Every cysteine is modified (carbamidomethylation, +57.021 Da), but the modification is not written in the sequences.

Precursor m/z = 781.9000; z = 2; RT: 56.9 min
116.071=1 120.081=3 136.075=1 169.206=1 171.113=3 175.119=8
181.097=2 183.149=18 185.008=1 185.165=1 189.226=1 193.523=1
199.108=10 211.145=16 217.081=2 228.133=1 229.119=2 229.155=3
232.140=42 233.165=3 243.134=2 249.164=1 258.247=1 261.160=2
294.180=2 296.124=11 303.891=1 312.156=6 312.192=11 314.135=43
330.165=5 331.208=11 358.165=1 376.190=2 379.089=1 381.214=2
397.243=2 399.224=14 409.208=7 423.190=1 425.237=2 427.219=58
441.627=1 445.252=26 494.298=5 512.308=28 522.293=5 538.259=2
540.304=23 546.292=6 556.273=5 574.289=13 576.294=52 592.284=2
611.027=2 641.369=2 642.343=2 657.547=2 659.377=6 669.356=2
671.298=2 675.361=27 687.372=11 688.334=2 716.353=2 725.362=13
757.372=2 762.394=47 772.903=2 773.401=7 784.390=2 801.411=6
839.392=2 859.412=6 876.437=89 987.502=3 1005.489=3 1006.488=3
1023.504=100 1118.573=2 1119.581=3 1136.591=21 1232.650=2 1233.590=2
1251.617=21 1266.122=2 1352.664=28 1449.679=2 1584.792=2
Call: LPTDLFNSVMNVGR
Match probability: 99%
Modified residues: none; Molecular formula: C68H111N19O21S; Calculated mass: 1561.7923 Da; Precursor mass error: -4.4 ppm; Neutral mass: 1561.785 Da
Peaks accounted for: y9 1023.50, y8 876.44, b4 427.22, y5 576.29, y7 762.39, int(PTD) 314.14, y2 232.14, a5 512.31, y12 1352.66, y6 675.36, y4 445.25, b5 540.30, y10 1136.59, y11 1251.62, a2 183.15, b2 211.15, a4 399.22, int(PTDLF) 574.29, y13++ 725.36, int(PTD-H2O) 296.12, y3 331.21, b6 687.37, b3 312.19, int(PT) 199.11, y1 175.12, b4-H2O 409.21, int(TDL-H2O) 312.16, y8-NH3 859.41, a6 659.38, b7 801.41, b5-H2O 522.29, int(TDL) 330.17, Imm-F 120.08, int(LF-CO) 233.17, y9-H2O M+1 1006.49, y9-H2O 1005.49, int(PT-CO) 171.11, b7-NH3 784.39, int(DL) 229.12, b6-H2O 669.36, int(LF) 261.16, int(DLF) 376.19, b3-H2O 294.18, int(PT-H2O) 181.10, int(PTDLFN) 688.33, y13-H2O++ 716.35, int(TD) 217.08, prec-H2O++ 772.90

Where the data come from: Sampled organism(s): Homo sapiens. The spectra were recorded with HCD fragmentation.